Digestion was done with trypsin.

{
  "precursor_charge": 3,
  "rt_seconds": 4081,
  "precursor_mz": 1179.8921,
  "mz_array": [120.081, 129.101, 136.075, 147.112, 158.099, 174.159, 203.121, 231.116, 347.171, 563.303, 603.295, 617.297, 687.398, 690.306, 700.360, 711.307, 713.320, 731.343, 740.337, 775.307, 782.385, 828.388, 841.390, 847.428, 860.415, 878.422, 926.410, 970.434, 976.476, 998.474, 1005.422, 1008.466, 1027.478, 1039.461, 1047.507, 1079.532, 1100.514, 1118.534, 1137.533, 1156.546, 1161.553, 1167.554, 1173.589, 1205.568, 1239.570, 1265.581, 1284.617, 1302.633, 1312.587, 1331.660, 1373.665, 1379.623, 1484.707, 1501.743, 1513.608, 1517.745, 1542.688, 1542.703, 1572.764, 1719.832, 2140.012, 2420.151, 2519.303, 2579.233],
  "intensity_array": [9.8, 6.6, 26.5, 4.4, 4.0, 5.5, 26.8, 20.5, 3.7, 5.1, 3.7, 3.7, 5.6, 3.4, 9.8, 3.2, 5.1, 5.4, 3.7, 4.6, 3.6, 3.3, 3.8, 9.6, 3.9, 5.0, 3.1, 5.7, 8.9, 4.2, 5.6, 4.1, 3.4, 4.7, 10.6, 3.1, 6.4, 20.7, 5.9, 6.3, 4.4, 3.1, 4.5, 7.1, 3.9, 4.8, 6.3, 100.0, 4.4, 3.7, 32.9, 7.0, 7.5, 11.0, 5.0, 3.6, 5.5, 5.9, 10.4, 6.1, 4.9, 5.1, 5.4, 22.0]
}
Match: MVLSGEGSDEIFGGYLYFAQAPSAAEFHTESVK
ID confidence: high
Modified residues: none
Formula: C160H233N37O52S
Theoretical neutral mass: 3536.6446 Da
Share of listed intensity explained: 71%
Bonds covered: 20 of 32
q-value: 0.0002
Neutral mass: 3536.654 Da
Peak assignments: immonium F 120.081, y1-H2O 129.101, immonium Y 136.075, y1 147.112, a2 203.121, b2 231.116, int. FAQ 347.171, y5 563.303, y11^2 603.295, b6 617.297, y6 700.360, y7 847.428, y16^2 860.415, y8 976.476, b10 1005.422, y9 1047.507, b11-H2O 1100.514, y10 1118.534, y11 1205.568, b12 1265.581, y12-H2O 1284.617, y12 1302.633, y24^2 1331.660, y13 1373.665, b14 1379.623, y14-NH3 1484.707, y14 1501.743, b15 1542.688, y15 1572.764, y16 1719.832, b23 2420.151